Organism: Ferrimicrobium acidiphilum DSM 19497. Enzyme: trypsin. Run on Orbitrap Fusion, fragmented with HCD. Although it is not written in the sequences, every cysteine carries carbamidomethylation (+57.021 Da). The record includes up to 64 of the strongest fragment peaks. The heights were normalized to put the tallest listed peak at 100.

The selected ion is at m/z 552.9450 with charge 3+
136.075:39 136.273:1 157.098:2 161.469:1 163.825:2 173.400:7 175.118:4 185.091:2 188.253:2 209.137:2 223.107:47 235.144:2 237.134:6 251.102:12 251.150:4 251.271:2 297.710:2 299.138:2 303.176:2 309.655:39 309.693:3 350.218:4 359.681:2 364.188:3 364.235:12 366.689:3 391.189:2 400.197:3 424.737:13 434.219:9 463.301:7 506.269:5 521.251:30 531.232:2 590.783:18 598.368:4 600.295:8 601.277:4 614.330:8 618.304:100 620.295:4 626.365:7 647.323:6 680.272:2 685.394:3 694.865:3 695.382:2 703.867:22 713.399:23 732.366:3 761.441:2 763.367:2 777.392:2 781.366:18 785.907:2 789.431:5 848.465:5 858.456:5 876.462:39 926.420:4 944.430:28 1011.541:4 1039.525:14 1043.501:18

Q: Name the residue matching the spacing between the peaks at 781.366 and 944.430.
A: The distance between the peaks is 163.064, which fits the residue mass of tyrosine (Y), 163.063.

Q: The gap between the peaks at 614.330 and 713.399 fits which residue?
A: Spacing 99.069 -> valine (V), residue mass 99.068.

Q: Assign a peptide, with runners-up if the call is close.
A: SYLLHVYYPSMQR
P(correct): 99%
Competing matches: none close

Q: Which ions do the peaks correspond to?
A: 175.118 -> y(1) +R, 303.176 -> y(2) +Q, 434.219 -> y(3) +M, 521.251 -> y(4) +S, 618.304 -> y(5) +P, 309.655 -> y(5)++, 781.366 -> y(6) +Y, 391.189 -> y(6)++, 944.430 -> y(7) +Y, 1043.501 -> y(8) +V, 590.783 -> y(9)++ +H, 647.323 -> y(10)++ +L, 703.867 -> y(11)++ +L, 251.102 -> b(2) +SY, 364.188 -> b(3) +L, 614.330 -> b(5) +LH, 713.399 -> b(6) +V, 876.462 -> b(7) +Y, 1039.525 -> b(8) +Y, 600.295 -> y(5)-H2O, 601.277 -> y(5)-NH3, 926.420 -> y(7)-H2O, 694.865 -> y(11)-H2O++, 695.382 -> b(6)-H2O, 858.456 -> b(7)-H2O, 223.107 -> a(2), 848.465 -> a(7), 157.098 -> int PS-CO, 185.091 -> int PS, 237.134 -> int HV, 251.150 -> int LH, 350.218 -> int LHV, 364.235 -> int LLH, 400.197 -> int HVY, 463.301 -> int LLHV, 136.075 -> immonium Y